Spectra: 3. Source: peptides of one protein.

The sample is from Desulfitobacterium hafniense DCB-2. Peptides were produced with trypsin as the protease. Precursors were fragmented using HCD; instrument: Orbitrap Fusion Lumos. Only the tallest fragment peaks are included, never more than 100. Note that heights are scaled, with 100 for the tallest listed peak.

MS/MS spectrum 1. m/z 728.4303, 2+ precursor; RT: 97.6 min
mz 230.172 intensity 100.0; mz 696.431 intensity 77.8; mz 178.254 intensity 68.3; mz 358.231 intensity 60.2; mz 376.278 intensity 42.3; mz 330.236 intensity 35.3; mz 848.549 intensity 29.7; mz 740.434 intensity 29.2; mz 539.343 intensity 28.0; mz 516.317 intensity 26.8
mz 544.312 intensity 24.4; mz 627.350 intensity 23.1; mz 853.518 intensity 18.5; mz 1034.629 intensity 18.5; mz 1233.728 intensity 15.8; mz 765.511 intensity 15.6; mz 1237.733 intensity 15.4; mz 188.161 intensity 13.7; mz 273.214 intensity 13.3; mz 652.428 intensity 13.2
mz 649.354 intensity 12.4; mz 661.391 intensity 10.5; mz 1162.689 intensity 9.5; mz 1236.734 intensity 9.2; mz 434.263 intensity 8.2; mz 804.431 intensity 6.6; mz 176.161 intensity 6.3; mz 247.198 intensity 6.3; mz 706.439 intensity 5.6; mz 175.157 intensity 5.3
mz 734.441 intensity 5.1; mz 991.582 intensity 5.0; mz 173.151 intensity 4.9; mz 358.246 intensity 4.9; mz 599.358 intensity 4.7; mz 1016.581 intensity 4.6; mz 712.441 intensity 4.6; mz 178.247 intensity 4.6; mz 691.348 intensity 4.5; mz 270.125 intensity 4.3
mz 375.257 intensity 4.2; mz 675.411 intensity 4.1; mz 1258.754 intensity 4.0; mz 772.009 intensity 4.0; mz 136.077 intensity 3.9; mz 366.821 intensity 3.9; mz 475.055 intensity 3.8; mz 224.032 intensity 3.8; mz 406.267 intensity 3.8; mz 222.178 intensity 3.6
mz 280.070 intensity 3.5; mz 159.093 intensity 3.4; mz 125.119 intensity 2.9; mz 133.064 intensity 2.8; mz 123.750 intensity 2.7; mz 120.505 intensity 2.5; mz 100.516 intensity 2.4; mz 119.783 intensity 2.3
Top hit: [TMT6plex]-QWM[Oxidation]LLYK[TMT6plex]
Posterior probability: 0.99
Explained peaks: 136.077 (immonium Y) | 159.093 (immonium W) | 230.172 (intact tag) | 330.236 (a1) | 358.231 (b1) | 376.278 (y1) | 516.317 (a2) | 539.343 (y2) | 544.312 (b2) | 627.350 (b3-CH4SO) | 652.428 (y3) | 691.348 (b3) | 696.431 (parent-CH4SO^2+) | 740.434 (b4-CH4SO) | 765.511 (y4) | 804.431 (b4) | 848.549 (y5-CH4SO) | 853.518 (b5-CH4SO) | 1016.581 (b6-CH4SO) | 1034.629 (y6-CH4SO)

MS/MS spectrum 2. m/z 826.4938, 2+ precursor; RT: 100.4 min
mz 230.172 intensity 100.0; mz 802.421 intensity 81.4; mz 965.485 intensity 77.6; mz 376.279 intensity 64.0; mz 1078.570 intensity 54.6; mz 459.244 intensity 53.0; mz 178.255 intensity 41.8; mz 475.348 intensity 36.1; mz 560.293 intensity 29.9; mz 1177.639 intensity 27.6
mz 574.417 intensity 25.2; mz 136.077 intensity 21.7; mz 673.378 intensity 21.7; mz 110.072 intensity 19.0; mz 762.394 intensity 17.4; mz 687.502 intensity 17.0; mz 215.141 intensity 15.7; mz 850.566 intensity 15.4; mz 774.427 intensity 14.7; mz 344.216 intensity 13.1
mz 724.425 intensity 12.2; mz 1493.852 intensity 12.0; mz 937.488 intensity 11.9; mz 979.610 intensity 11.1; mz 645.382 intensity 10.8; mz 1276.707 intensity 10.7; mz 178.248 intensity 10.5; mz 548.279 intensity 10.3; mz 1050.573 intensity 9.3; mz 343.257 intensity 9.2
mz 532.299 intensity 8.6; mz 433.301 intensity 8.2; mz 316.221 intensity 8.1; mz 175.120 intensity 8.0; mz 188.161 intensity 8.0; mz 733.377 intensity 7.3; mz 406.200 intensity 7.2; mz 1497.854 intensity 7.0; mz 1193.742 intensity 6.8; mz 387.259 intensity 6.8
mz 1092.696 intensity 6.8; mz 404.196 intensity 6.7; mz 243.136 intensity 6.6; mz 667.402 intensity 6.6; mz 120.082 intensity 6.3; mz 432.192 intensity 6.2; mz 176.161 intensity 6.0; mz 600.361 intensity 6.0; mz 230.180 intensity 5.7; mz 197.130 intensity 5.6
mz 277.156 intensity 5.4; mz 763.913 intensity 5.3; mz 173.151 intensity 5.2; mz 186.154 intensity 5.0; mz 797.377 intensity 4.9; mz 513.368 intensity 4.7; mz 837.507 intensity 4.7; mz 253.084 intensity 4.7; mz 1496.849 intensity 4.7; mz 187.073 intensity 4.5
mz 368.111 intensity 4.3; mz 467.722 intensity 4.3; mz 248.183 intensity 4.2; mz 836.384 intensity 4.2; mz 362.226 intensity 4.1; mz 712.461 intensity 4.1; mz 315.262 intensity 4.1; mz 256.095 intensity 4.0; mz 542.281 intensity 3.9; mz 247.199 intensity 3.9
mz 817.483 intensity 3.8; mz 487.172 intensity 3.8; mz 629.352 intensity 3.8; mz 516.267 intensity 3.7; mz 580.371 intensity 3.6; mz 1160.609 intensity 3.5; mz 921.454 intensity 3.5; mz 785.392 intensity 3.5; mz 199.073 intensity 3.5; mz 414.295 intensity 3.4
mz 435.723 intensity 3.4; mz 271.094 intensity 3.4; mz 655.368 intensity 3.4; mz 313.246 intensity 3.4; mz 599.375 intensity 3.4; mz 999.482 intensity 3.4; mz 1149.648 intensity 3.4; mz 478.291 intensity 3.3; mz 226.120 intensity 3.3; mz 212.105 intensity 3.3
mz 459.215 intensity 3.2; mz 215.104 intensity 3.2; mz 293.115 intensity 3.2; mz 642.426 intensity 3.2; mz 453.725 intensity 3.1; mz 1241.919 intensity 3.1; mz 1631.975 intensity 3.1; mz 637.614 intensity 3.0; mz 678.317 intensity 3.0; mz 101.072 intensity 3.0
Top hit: [TMT6plex]-NDTLEYLVVK[TMT6plex]
Posterior probability: 0.99
Explained peaks: 136.077 (immonium Y) | 197.130 (internal-TL-H2O) | 215.141 (internal-TL) | 230.172 (intact tag) | 243.136 (internal-LE) | 277.156 (internal-YL) | 293.115 (internal-EY) | 316.221 (a1) | 344.216 (b1) | 376.279 (y1) | 406.200 (internal-LEY) | 459.215 (internal-DTLE) | 459.244 (b2) | 475.348 (y2) | 532.299 (a3) | 542.281 (b3-H2O) | 560.293 (b3) | 574.417 (y3) | 645.382 (a4) | 655.368 (b4-H2O) | 673.378 (b4) | 687.502 (y4) | 774.427 (a5) | 785.392 (b5-NH3) | 802.421 (b5) | 817.483 (parent-H2O^2+) | 850.566 (y5) | 937.488 (a6) | 965.485 (b6) | 979.610 (y6) | 1050.573 (a7) | 1078.570 (b7) | 1092.696 (y7) | 1149.648 (a8) | 1160.609 (b8-NH3) | 1177.639 (b8) | 1193.742 (y8) | 1276.707 (b9)

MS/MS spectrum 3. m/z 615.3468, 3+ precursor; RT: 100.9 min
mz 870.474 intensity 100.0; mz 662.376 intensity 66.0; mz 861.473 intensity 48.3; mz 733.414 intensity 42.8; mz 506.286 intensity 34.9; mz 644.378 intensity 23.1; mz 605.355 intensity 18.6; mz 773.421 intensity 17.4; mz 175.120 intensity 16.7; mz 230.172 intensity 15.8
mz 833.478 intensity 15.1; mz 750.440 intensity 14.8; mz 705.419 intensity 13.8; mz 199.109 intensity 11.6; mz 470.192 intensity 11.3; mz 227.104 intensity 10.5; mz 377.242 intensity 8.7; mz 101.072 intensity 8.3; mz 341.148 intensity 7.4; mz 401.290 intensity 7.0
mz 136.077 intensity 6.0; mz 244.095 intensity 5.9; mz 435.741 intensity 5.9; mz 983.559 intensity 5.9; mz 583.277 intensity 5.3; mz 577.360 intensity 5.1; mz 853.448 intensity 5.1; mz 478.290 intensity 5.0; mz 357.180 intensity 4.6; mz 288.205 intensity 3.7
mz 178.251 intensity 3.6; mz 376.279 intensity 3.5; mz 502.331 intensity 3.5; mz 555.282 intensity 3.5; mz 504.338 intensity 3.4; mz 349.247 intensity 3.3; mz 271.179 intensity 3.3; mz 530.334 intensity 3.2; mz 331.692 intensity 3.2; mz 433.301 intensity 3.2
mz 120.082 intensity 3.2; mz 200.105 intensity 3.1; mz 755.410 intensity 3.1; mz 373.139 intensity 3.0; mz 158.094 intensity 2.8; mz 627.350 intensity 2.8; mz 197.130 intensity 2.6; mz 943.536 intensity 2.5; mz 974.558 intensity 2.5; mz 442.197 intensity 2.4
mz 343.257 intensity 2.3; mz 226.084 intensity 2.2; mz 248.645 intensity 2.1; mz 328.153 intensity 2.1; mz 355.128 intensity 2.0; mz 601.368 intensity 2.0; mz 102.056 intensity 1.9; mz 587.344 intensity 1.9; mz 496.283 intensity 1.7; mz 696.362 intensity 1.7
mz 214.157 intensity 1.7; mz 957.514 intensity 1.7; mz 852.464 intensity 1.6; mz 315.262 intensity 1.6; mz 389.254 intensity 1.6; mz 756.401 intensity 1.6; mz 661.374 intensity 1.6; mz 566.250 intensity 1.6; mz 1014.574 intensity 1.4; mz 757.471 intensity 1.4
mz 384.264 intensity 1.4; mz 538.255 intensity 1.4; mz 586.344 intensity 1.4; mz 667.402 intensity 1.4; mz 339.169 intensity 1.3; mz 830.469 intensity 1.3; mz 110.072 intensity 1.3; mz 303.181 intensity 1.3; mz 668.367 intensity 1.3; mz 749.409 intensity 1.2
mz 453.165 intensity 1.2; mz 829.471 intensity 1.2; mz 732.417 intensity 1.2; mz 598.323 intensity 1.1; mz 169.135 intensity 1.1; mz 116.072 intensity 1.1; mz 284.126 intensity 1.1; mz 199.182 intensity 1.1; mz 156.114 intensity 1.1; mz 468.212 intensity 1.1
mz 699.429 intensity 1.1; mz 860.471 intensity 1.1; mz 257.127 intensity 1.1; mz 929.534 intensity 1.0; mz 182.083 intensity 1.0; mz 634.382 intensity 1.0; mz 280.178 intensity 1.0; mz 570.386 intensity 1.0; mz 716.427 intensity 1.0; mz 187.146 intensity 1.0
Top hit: [TMT6plex]-FEVGAQIPENELLR
Posterior probability: 0.99
Explained peaks: 101.072 (immonium Q) | 102.056 (immonium E) | 120.082 (immonium F) | 158.094 (y1-NH3) | 175.120 (y1) | 199.109 (internal-PE-CO) | 200.105 (internal-AQ) | 226.084 (internal-EN-H2O) | 227.104 (internal-PE) | 230.172 (intact tag) | 244.095 (internal-EN) | 257.127 (internal-GAQ) | 271.179 (y2-NH3) | 288.205 (y2) | 339.169 (internal-NEL-H2O) | 341.148 (internal-PEN) | 349.247 (a1) | 355.128 (internal-ENE-H2O) | 357.180 (internal-NEL) | 373.139 (internal-ENE) | 377.242 (b1) | 384.264 (y3-NH3) | 401.290 (y3) | 435.741 (y7^2+) | 470.192 (internal-PENE) | 478.290 (a2) | 506.286 (b2) | 530.334 (y4) | 577.360 (a3) | 583.277 (internal-PENEL) | 587.344 (b3-H2O) | 605.355 (b3) | 627.350 (y5-NH3) | 634.382 (a4) | 644.378 (y5) | 662.376 (b4) | 696.362 (internal-PENELL) | 705.419 (a5) | 733.414 (b5) | 755.410 (y6-H2O) | 756.401 (y6-NH3) | 773.421 (y6) | 833.478 (a6) | 852.464 (y7-H2O) | 853.448 (y7-NH3) | 861.473 (b6) | 870.474 (y7) | 974.558 (b7) | 983.559 (y8)

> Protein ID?
Transport permease protein (Dhaf_4466, B8FVR7).

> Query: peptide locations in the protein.
NDTLEYLVVK (59-68), FEVGAQIPENELLR (152-165), QWMLLYK (417-423).

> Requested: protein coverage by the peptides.
A total of 31 of 478 residues (6%).